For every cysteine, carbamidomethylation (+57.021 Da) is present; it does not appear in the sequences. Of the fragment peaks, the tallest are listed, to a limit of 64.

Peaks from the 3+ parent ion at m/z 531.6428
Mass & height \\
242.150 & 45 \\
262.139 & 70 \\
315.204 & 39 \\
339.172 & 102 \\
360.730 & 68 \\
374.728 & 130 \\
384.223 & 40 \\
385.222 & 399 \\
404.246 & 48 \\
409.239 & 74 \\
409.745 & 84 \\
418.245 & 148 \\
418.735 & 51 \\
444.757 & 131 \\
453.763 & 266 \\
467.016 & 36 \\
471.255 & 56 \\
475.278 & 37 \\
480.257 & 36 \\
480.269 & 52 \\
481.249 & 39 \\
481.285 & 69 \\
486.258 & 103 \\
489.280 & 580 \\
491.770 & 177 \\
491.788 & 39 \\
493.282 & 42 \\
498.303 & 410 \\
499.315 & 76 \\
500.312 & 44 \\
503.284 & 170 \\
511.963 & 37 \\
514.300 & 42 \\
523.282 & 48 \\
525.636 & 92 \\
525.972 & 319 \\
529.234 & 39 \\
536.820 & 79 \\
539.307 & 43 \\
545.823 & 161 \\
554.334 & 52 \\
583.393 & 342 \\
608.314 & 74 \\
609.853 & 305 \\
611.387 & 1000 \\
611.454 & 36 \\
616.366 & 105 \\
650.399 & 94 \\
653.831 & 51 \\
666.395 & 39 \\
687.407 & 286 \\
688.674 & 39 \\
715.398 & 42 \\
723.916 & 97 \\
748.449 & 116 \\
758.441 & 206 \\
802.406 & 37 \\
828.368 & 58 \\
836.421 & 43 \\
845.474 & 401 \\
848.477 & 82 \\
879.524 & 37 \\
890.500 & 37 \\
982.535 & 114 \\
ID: RLDLIHSAAIQLDK, 99%
Molecular formula: C70H121N21O21
Matched intensity: 79%
Bond coverage: 11 of 13
Peak assignments:
- b5, 611.387
- b9^2, 489.280
- b4, 498.303
- y8, 845.474
- b3, 385.222
- a5, 583.393
- precursor-NH3^3, 525.972
- b11^2, 609.853
- y6, 687.407
- b8^2, 453.763
- y7, 758.441
- y9^2, 491.770
- y4, 503.284
- b10^2, 545.823
- b7^2, 418.245
- b8-H2O^2, 444.757
- b6^2, 374.728
- b6, 748.449
- y9, 982.535
- y5, 616.366
- y4-NH3, 486.258
- b13^2, 723.916
- precursor-H2O^3, 525.636
- b10-H2O^2, 536.820
- b7-H2O^2, 409.239
- y2, 262.139
- int. IQ, 242.150
- y10-H2O^2, 539.307
- b13-NH3^2, 715.398
- int. AAIQ, 384.223
- b12^2, 666.395

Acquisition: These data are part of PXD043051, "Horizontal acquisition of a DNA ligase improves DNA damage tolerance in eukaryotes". Source species: Adineta vaga. Experimental condition: material: whole animal soluble protein extract. The proteins had been digested by trypsin. Instrument of acquisition: timsTOF Pro.